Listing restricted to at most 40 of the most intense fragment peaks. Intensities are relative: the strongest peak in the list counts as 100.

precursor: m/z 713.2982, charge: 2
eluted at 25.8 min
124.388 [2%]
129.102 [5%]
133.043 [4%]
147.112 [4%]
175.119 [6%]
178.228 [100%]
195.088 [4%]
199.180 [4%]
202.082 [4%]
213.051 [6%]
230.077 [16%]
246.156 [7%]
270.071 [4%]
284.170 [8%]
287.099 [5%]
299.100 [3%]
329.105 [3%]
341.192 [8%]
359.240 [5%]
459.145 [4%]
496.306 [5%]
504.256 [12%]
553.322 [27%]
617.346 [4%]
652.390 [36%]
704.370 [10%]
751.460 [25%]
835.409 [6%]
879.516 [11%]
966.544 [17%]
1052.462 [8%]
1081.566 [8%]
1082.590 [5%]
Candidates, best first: {"NDGSGC[Carbamidomethyl]MSIYGHK": "99%"}
Modified residues: carbamidomethylation on C6
Formula: C57H88N18O21S2
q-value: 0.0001
Observed mass: 1424.582 Da
Stretches of unproven order: N1-D2, G5-C6
Ions assigned:
147.112 y1
284.170 y2
341.192 y3
504.256 y4
617.346 y5
704.370 y6
835.409 y7
1052.462 y9
230.077 b2
287.099 b3
129.102 y1-H2O
213.051 b2-NH3
270.071 b3-NH3
202.082 a2
133.043 C(cam) immonium
Likely also present: GDGNDSQVVGHIAR [z=2] - y1 175.119, y2 246.156, y3 359.240, b5 459.145, y5 553.322, y6 652.390, y7 751.460, y8 879.516, y9 966.544, y10 1081.566

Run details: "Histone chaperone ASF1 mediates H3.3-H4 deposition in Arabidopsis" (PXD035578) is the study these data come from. The biological material was derived from Arabidopsis thaliana. Sample details: strain: Col-0; method: IP-MS, 140 min gradient, Orbitrap. The peptides result from digestion with trypsin. Peptides were fragmented with HCD.